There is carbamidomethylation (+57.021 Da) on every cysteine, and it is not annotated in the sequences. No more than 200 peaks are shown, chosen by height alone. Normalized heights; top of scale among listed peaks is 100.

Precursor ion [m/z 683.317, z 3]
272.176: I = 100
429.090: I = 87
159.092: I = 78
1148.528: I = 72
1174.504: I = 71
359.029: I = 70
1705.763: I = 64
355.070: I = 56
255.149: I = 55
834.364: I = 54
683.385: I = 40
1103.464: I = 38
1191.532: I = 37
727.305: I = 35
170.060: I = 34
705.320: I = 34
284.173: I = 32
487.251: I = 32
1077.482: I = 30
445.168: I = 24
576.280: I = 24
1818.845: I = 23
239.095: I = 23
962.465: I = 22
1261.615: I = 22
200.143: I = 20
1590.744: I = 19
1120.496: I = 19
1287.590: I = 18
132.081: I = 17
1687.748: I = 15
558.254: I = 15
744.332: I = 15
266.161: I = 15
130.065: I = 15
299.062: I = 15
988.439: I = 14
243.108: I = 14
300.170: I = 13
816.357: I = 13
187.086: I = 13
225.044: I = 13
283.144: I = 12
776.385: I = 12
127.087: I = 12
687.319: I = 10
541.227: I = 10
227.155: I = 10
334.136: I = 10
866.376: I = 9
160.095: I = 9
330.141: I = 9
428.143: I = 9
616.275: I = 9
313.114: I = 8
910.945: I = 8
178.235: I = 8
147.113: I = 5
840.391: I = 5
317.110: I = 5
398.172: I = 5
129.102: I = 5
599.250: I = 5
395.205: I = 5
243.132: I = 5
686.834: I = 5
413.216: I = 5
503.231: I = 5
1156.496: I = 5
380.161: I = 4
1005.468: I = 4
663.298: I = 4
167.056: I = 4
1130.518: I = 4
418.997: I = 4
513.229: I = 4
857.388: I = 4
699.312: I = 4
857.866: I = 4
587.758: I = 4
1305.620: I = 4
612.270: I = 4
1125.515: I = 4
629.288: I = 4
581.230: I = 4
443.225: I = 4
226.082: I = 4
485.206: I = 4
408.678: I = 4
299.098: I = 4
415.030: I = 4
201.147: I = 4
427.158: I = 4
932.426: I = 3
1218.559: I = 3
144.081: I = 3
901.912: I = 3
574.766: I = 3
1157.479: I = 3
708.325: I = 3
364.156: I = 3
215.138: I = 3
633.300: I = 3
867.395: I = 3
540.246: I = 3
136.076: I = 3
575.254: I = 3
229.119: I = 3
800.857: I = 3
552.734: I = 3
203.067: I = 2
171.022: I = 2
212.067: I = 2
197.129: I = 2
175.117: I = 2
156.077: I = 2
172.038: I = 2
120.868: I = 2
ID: no peptide assigned
Observed mass: 2046.929 Da

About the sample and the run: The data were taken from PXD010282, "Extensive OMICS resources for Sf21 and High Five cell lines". Organisms in this study: Spodoptera frugiperda and Trichoplusia ni. The sample: strain: High Five; material: cells; extract: tryptic peptides, high pH reversed-phase prefractionated; method: MaxQuant Andromeda peak list, HCD FTMS. Digestion protease: trypsin. Note that fragments of known charge are reported as if singly charged.